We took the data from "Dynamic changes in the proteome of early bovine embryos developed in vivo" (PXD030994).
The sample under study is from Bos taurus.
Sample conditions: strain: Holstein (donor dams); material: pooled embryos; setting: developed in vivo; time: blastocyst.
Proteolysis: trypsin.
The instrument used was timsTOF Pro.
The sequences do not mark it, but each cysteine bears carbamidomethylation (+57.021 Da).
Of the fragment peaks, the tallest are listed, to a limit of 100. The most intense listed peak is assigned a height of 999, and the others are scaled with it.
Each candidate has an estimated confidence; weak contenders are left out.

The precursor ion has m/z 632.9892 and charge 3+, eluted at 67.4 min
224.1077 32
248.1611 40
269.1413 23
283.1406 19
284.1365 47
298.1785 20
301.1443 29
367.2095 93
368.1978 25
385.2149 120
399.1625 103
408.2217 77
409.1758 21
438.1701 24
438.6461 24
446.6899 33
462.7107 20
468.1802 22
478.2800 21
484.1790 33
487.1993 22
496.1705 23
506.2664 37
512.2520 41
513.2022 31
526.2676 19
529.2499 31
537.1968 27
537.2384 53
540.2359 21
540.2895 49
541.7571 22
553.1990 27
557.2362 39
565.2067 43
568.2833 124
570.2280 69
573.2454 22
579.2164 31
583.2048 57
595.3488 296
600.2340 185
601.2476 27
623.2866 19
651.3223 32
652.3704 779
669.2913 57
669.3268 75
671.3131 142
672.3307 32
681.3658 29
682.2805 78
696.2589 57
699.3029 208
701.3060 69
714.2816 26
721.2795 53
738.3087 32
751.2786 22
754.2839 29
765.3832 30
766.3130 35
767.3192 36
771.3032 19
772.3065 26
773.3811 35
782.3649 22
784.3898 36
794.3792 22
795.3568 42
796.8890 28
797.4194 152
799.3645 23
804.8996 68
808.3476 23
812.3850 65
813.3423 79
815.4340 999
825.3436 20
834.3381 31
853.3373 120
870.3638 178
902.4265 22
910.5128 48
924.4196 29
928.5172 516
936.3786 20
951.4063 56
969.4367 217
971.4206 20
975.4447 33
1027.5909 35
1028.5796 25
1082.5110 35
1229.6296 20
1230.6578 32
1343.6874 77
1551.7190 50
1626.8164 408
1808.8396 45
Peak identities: {"y2": 248.1611, "y3": 385.2149, "y5": 595.3488, "y5 2+": 298.1785, "y6": 652.3704, "y7": 815.4340, "y7 2+": 408.2217, "y8": 928.5172, "y9": 1027.5909, "y12": 1343.6874, "y13 2+": 765.3832, "y14": 1626.8164, "b6": 669.2913, "b8": 870.3638, "b9": 969.4367, "b10": 1082.5110, "y3-H2O": 367.2095, "y7-H2O": 797.4194, "y8-H2O": 910.5128, "y14-H2O 2+": 804.8996, "b5-NH3": 537.2384, "b7-H2O": 738.3087, "b8-NH3": 853.3373, "internal-PW": 284.1365, "internal-PWD": 399.1625, "internal-NPWD": 513.2022, "internal-PWDSN": 600.2340, "internal-PWDSNV": 699.3029}
Ranked matches:
1) VGNPWDSNVLYGPLHTK	firm, 99%
Mods: none
Calculated mass: 1895.9530 Da
Intensity explained: 66%
Bond coverage: 11 of 16
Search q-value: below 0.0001
Protein: Alpha-aminoadipic semialdehyde dehydrogenase (ALDH7A1, Q2KJC9)
Position in protein: 359-375
Taxon: Bos taurus
Precursor neutral mass: 1895.946 Da
Residues the ladder does not order: V1-N3, S7-N8, P13-L14, T16-K17